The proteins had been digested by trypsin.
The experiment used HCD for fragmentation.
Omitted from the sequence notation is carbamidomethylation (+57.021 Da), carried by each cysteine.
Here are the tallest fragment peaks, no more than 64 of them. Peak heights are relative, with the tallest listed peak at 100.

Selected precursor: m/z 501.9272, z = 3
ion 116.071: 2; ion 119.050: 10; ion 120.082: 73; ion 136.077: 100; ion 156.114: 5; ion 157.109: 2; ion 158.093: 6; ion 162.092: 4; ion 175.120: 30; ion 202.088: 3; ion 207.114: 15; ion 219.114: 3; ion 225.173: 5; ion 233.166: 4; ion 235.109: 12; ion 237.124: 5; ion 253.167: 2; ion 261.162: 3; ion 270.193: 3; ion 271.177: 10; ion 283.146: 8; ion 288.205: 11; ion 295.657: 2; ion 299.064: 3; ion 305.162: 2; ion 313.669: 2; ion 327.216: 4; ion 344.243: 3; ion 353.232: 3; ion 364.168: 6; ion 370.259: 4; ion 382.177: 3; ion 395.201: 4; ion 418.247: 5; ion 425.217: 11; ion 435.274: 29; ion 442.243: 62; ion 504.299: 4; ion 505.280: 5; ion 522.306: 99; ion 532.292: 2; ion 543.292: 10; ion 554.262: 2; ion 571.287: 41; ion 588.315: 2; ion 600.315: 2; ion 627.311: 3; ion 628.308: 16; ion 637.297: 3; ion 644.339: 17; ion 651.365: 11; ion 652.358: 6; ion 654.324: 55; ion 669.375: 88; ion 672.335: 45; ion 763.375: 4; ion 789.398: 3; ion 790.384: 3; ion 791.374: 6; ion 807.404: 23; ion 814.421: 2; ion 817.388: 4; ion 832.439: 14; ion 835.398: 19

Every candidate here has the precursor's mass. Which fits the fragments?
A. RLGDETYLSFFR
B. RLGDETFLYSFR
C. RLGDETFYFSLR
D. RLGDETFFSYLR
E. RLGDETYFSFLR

Answer: E
b and y ions matched: 9 for A, 7 for B, 9 for C, 8 for D and 12 for E.

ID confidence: high
Marked peaks: 136.077 (Y immonium), 522.306 (y4), 669.375 (y5), 120.082 (F immonium), 442.243 (b4), 654.324 (b6-H2O), 672.335 (b6), 571.287 (b5), 175.120 (y1), 435.274 (y3), 807.404 (a7), 835.398 (b7), 644.339 (a6), 207.114 (int. FS-CO), 832.439 (y6), 235.109 (int. FS), 288.205 (y2), 651.365 (y5-H2O), 425.217 (b4-NH3), 271.177 (y2-NH3), 543.292 (a5), 158.093 (y1-NH3), 364.168 (int. FSF-H2O), 418.247 (y3-NH3), 505.280 (y4-NH3), 817.388 (b7-H2O), 233.166 (int. FL-CO), 504.299 (y4-H2O), 327.216 (b3), 270.193 (b2), 382.177 (int. FSF), 261.162 (int. FL), 253.167 (b2-NH3), 157.109 (y1-H2O), 554.262 (b5-NH3)